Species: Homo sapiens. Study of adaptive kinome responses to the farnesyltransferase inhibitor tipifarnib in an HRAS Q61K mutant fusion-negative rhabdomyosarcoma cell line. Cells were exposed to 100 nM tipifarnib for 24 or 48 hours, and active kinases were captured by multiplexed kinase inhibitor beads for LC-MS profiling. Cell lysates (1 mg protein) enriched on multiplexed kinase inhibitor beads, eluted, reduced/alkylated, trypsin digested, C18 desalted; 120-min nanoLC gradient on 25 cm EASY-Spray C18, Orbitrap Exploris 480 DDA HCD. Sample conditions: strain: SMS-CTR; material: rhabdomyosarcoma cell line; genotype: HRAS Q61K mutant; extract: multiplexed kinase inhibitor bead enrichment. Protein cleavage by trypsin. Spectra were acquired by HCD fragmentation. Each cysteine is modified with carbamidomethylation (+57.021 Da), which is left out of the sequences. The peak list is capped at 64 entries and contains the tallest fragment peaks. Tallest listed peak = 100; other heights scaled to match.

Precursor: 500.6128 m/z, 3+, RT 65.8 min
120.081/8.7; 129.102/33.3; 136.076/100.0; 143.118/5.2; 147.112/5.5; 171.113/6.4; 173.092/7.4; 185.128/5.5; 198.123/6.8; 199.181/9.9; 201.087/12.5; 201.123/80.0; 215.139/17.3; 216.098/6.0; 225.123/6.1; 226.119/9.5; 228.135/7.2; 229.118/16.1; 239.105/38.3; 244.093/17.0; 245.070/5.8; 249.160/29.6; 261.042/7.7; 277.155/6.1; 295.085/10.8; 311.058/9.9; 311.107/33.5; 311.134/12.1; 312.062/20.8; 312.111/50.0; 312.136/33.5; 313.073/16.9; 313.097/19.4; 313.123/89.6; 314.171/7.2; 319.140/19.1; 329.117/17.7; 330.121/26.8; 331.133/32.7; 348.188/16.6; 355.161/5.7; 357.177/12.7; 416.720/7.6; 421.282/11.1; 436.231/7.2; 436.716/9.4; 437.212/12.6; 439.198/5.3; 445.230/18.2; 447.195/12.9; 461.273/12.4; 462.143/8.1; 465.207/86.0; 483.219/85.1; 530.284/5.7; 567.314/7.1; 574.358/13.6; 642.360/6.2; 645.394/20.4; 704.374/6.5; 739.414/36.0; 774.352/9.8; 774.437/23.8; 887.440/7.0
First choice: YLNEIKPPIIHY - medium
Measured neutral mass: 1498.817 Da
Marked peaks: 136.08 Y immonium | 249.16 a2+ | 277.16 b2+ | 319.14 y2+ | 642.36 y5+ | 739.41 y6+